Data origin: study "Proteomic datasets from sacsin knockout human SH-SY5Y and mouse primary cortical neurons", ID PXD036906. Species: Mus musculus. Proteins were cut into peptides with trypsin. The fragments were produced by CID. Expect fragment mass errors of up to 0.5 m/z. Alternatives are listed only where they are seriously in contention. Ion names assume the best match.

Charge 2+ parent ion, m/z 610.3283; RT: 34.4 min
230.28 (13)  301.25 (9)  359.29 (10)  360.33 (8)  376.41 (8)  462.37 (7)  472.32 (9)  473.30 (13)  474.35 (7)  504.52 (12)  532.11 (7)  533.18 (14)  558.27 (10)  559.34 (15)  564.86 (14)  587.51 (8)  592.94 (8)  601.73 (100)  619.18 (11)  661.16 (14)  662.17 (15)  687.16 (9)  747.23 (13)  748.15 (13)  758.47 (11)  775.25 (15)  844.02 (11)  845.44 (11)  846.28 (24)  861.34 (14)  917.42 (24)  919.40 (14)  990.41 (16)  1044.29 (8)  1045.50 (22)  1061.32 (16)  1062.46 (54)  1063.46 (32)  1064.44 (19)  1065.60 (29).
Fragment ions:
y5	532.11
y8	861.34
b1	359.29
b3	587.51
b6	846.28
b7	917.42
b8	1045.50
a3	559.34
precursor-H2O^2	601.73
Rank 1: [TMT6plex]-EDLTASAQR 99%
Modified residues: a TMT 6/10/11-plex tag on the N-terminus; Elemental formula: C47[13C]4H87N14[15N]O19; Monoisotopic mass: 1218.6407 Da; Error: +1.1 ppm; Share of listed intensity explained: 34%; Species: Mus musculus; Order not shown by the fragments: D2-L3, A5-S6